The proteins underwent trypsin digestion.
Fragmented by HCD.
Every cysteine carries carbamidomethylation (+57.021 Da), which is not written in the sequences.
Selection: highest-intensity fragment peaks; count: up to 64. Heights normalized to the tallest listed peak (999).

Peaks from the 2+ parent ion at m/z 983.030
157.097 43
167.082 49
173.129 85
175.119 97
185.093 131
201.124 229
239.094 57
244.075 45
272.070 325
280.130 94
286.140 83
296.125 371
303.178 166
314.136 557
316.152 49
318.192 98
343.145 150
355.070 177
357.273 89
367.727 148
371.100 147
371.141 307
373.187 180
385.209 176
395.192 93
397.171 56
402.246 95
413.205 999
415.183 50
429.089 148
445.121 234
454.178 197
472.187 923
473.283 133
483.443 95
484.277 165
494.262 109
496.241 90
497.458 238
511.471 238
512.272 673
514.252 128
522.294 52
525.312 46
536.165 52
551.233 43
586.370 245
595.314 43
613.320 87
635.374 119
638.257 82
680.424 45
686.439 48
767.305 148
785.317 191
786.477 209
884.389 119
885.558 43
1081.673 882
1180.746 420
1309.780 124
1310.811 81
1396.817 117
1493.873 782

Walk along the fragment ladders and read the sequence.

A precursor at m/z 983.030 with charge 2+ means a neutral mass of 1964.045 Da.

y series, read from the C-terminus, starting from water plus a proton (19.018):
y1 175.119: +156.101 = R
y2 303.178: +128.059 = Q
y3 402.246: +99.068 = V
y4 473.283: +71.037 = A
y5 586.370: +113.087 = L/I
y7 786.477: +200.107 = tentatively L/I + S, or T + V, order unknown
y8 885.558: +99.081 = V
y10 1081.673: +196.115 = tentatively P + V, order unknown
y11 1180.746: +99.073 = V
y12 1309.780: +129.034 = E
y13 1396.817: +87.037 = S
y14 1493.873: +97.056 = P
Gap from the last y ion to MH+: 471.18 = a stretch of undetermined residues

b ions in order from the N-terminus, measured from a proton (1.007):
b 272.070: +271.063 = a stretch of undetermined residues
b 371.141: +99.071 = V
b 472.187: +101.046 = T
b 785.317: +313.130 = a stretch of undetermined residues
b 884.389: +99.072 = V

Sequence with mass gaps: <gap 271.063>VTPSEV<gap 196.115>V<gap 200.107>LAVQR. Read L as L or I.

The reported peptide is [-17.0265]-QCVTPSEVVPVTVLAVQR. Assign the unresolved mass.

271.063: [-17.0265]-QC[+57.0215], 271.063 by calculation
196.115: VP, 196.121 by calculation
200.107: TV, 200.116 by calculation
Its calculated mass is 1964.040 Da, and the precursor gives 1964.045.

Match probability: 0.99
Ion assignments: 413.205 (internal PSEV); 472.187 (b4); 1081.673 (y10); 1493.873 (y14); 512.272 (internal PSEVV); 314.136 (internal PSE); 1180.746 (y11); 296.125 (internal PSE-H2O); 272.070 (b2); 371.141 (b3); 586.370 (y5); 201.124 (internal VT); 786.477 (y7); 454.178 (b4-H2O); 785.317 (b7); 385.209 (internal VTPS); 303.178 (y2); 343.145 (a3); 767.305 (b7-H2O); 473.283 (y4); 185.093 (internal PS); 1309.780 (y12); 884.389 (b8); 1396.817 (y13); 175.119 (y1); 402.246 (y3); 173.129 (internal VT-CO); 286.140 (internal TPS); 638.257 (b6-H2O); 415.183 (internal TPSE); 316.152 (internal SEV); 167.082 (internal PS-H2O); 244.075 (a2); 157.097 (internal PS-CO); 885.558 (y8); 551.233 (b5-H2O)